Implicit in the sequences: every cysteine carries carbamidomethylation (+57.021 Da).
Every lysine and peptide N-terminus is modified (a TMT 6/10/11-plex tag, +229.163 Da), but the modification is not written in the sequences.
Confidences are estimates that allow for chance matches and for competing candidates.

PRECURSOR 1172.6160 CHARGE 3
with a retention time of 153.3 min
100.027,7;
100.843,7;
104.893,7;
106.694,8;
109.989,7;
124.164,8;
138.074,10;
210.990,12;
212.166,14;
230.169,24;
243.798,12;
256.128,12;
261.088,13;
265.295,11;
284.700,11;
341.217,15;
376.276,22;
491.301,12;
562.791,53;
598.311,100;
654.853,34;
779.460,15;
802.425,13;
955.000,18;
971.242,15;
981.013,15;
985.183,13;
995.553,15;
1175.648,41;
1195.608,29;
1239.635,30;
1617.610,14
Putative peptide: HLEGLSEEAIMELNLPTGIPM[Oxidation]VYELDK
Confidence: strong, 90%
Formula: C151[13C]8H257N33[15N]2O49S2
Monoisotopic mass: 3514.8345 Da
Precursor error: -2.4 ppm
Explained intensity: 63%
From protein: Phosphoglycerate mutase (PGAM1, A0ABI7Y6N8)
Measured neutral mass: 3514.826 Da
Explained peaks: 230.169 whole tag, 256.128 int. PTG, 261.088 int. ME, 341.217 int. LNL, 376.276 y1, 491.301 y2, 562.791 b8 2+, 598.311 b9 2+, 654.853 b10 2+, 779.460 b5, 955.000 b15 2+, 1175.648 y8-CH4SO, 1195.608 b9

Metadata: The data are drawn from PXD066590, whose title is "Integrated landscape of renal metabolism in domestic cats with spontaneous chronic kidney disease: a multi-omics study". This sample is of Felis catus origin. Sample details: material: kidney cortex. The protein sample was treated with trypsin for digestion. The mass spectrometer was Orbitrap Fusion Lumos.